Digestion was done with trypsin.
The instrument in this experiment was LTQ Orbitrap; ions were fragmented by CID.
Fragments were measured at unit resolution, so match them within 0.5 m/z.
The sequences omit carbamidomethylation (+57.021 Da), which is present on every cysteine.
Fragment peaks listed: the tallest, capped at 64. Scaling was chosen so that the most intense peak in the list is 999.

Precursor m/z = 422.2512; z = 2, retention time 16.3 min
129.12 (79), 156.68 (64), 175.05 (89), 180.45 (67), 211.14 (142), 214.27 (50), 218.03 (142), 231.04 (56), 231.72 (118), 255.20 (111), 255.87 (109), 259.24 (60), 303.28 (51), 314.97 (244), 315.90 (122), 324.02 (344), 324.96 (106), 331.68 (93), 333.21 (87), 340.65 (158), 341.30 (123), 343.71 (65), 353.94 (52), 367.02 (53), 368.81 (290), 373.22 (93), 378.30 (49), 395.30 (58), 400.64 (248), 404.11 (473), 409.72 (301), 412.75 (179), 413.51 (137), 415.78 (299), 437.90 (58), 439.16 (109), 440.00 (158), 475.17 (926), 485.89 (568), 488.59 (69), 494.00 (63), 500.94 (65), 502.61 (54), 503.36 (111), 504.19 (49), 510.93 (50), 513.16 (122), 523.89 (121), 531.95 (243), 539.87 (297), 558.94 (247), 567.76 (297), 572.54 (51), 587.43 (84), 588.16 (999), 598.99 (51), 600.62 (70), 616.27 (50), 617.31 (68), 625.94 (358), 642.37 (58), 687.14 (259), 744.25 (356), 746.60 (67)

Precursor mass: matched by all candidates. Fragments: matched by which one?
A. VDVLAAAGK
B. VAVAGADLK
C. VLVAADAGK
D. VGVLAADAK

Answer: D
b and y ions matched to peaks: 2 for A, 3 for B, 4 for C and 14 for D.

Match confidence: 99%
Peak annotations: 588.16 [y6]; 475.17 [y5]; 404.11 [y4]; 744.25 [y8]; 687.14 [y7]; 314.97 [y3-H2O]; 440.00 [b5]; 218.03 [y2]; 255.87 [b3]; 333.21 [y3]